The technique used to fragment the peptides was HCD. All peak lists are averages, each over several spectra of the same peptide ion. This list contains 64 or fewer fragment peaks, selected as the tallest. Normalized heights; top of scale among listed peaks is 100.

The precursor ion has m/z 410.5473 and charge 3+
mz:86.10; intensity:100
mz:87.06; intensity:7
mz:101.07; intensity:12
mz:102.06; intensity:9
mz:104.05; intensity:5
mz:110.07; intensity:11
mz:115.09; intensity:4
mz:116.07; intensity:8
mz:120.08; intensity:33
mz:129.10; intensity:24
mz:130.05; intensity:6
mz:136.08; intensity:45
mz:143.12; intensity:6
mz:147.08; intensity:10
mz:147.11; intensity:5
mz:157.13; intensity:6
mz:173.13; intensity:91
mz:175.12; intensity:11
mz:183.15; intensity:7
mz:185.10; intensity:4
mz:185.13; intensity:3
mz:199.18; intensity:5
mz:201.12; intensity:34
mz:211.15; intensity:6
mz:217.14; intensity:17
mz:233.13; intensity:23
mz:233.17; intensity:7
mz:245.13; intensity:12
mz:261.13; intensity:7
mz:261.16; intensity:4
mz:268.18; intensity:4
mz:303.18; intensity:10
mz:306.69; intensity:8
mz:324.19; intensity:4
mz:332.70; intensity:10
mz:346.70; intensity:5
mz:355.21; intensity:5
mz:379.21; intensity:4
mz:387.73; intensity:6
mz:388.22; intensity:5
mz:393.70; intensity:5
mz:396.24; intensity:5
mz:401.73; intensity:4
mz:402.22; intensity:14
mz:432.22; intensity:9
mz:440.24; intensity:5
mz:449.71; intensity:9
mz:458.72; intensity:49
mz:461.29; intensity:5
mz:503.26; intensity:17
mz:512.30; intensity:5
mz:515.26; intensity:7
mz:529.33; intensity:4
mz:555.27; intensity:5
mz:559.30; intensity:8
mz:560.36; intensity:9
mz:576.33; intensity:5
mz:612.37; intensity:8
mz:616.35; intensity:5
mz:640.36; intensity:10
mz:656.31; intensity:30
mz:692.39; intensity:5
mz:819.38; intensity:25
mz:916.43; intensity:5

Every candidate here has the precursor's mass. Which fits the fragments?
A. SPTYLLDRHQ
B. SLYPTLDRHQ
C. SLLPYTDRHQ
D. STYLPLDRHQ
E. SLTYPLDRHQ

Result: C, SLLPYTDRHQ. Match counts for b and y ions: 3 for A, 5 for B, 9 for C, 3 for D and 5 for E.

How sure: almost certain
Annotation:
| m/z | ion |
|---|---|
| 86.10 | L/I immonium |
| 173.13 | a2 |
| 458.72 | y7^2 |
| 136.08 | Y immonium |
| 201.12 | b2 |
| 656.31 | y5 |
| 819.38 | y6 |
| 233.13 | int PY-CO |
| 101.07 | Q immonium |
| 110.07 | H immonium |
| 147.08 | y1 |
| 449.71 | y7-H2O^2 |
| 515.26 | y8^2 |
| 261.13 | int PY |
| 183.15 | int LP-CO |
| 211.15 | int LP |
| 130.05 | y1-NH3 |
| 916.43 | y7 |
| 555.27 | y4 |
| 440.24 | y3 |